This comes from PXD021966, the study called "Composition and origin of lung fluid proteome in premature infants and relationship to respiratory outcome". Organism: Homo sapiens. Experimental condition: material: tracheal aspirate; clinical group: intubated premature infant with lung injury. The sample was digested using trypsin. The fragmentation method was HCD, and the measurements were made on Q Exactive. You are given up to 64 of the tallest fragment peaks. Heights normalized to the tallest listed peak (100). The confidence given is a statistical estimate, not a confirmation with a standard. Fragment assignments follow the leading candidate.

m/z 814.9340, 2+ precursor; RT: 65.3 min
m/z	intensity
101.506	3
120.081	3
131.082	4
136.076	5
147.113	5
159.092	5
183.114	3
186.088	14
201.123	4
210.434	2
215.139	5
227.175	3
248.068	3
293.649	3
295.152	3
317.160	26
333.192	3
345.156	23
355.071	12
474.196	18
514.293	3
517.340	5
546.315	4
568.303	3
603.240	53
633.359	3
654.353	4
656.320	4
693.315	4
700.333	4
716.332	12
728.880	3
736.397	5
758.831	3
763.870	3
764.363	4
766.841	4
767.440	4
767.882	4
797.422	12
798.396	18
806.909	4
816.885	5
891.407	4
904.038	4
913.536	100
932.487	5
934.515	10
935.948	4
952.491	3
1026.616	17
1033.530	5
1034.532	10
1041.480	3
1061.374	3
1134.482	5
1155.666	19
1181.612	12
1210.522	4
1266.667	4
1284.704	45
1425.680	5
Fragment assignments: y(8) at 913.536, b(4) at 603.240, y(11) at 1284.704, a(2) at 317.160, b(2) at 345.156, y(10) at 1155.666, b(3) at 474.196, y(9) at 1026.616, b(5) at 716.332, y(1) at 147.113, y(4) at 517.340, imm(W) at 159.092, a(1) at 131.082
Call: [Carbamidomethyl]-TWEEIPALDKELK
Conf.: 0.70
Alternatives: none
Neutral mass: 1627.853 Da